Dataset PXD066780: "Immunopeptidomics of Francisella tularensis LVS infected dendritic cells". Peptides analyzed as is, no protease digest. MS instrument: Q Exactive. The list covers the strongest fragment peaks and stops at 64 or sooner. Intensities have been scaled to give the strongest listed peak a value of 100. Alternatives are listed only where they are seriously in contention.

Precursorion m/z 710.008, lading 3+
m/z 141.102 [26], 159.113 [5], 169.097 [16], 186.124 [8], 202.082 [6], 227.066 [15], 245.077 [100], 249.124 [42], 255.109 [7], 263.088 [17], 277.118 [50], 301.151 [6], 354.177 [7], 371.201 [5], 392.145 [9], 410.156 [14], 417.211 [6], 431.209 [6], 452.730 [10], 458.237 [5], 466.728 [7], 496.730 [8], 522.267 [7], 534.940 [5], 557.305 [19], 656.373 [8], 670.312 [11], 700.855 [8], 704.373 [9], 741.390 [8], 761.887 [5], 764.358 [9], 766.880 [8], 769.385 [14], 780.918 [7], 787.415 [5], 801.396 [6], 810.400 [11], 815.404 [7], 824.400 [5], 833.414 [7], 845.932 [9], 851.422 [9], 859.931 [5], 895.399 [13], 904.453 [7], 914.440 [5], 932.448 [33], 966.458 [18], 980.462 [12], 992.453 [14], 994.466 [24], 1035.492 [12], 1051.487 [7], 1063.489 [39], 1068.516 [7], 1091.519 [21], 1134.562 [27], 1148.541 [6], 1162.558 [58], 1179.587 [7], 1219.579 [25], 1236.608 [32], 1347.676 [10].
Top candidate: APSEERVYMVGKANSVFED
Confidence: 0.99
Chemical formula: C92H142N24O32S
Matched intensity: 68%
Bond coverage: 12 of 18
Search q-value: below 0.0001
From protein: Renin receptor (Atp6ap2, Q9CYN9)
Location: 129-147
Order taken from the database: A1-P2, S3-R6, A13-N14, E18-D19
Peak labels:
m/z 141.10: a(2)
m/z 169.10: b(2)
m/z 186.12: int GK
m/z 202.08: int NS
m/z 245.08: y(2)-H2O
m/z 249.12: int FE-CO
m/z 263.09: y(2)
m/z 277.12: int FE
m/z 301.15: int NSV
m/z 371.20: int GKAN
m/z 392.15: y(3)-H2O
m/z 410.16: y(3)
m/z 466.73: b(8)²⁺
m/z 670.31: b(6)
m/z 700.86: b(13)-H2O²⁺
m/z 741.39: a(7)
m/z 766.88: b(14)²⁺
m/z 769.39: b(7)
m/z 801.40: b(15)-H2O²⁺
m/z 810.40: b(15)²⁺
m/z 851.42: b(16)-NH3²⁺
m/z 859.93: b(16)²⁺
m/z 904.45: a(8)
m/z 914.44: b(8)-H2O
m/z 932.45: b(8)
m/z 966.46: y(9)
m/z 980.46: y(17)²⁺
m/z 1035.49: a(9)
m/z 1063.49: b(9)
m/z 1134.56: a(10)
m/z 1162.56: b(10)
m/z 1219.58: b(11)
m/z 1347.68: b(12)